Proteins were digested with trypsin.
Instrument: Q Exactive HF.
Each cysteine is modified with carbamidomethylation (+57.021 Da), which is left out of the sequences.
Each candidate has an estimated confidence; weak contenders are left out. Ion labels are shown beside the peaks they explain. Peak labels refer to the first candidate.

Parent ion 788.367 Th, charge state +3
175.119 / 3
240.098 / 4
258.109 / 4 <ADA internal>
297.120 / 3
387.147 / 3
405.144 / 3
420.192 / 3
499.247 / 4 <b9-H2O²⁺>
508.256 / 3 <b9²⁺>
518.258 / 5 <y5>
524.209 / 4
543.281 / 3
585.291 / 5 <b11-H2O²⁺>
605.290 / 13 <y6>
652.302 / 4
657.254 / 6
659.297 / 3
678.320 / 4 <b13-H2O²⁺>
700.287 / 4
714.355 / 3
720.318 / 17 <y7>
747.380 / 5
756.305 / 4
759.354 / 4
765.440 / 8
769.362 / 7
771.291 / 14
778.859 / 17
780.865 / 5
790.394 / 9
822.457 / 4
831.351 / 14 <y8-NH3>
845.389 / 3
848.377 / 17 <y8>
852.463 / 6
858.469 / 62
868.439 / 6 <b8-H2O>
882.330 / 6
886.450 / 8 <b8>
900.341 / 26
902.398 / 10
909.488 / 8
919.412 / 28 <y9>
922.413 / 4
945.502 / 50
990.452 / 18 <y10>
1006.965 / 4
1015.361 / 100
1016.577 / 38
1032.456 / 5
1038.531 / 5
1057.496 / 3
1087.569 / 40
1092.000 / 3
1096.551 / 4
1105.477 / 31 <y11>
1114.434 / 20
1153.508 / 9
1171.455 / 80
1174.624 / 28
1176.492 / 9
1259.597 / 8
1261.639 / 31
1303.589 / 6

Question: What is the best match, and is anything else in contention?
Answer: VEVKEEATEATADAAQDSGGQEK
P(correct): 0.99
Probable co-eluting peptide: EGQSSAASPSSAIVER, charge 2, m/z 788.39; its peaks: y1 175.12, y8 858.47, y9 945.50, y11 1087.57, y13 1261.64